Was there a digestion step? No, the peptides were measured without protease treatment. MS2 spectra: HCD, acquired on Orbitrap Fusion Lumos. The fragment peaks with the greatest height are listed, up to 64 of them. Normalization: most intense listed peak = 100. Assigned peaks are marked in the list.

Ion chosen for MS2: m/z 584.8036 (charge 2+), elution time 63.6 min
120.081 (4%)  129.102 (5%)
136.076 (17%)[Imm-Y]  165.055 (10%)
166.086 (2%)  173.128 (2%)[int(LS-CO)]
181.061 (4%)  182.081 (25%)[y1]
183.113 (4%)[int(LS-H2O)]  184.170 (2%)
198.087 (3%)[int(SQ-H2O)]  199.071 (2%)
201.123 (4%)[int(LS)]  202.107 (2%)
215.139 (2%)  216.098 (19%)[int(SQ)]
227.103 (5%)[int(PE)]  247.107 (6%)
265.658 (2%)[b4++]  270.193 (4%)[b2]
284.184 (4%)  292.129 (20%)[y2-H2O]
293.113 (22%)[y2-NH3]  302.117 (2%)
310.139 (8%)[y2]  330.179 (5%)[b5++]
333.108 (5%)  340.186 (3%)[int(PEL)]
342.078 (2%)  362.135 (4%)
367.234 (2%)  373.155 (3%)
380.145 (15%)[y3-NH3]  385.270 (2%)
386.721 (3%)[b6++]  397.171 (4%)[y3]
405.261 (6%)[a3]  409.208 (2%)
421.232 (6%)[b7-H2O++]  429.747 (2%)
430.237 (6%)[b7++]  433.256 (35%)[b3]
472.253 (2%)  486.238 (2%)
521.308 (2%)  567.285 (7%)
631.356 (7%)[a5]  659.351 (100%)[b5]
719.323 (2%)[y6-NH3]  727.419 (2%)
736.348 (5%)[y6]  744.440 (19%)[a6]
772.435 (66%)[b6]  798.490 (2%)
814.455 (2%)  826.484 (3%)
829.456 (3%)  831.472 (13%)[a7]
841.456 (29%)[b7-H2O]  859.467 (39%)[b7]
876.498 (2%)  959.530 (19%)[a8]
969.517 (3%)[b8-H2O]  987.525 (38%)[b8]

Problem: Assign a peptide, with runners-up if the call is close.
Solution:
1) RLYPELSQY (99%)

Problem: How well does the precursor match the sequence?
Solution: Theoretical m/z 584.8035; mass error +0.2 ppm.

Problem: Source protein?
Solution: Syntenin-1 (SDCBP, O00560), residues 48 to 56.

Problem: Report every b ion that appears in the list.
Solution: b2, b3, b4, b5, b6, b7 and b8.

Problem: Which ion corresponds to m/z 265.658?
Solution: The identity of the m/z 265.658 peak is b4++: the first 4 residues (RLYP), charge 2+.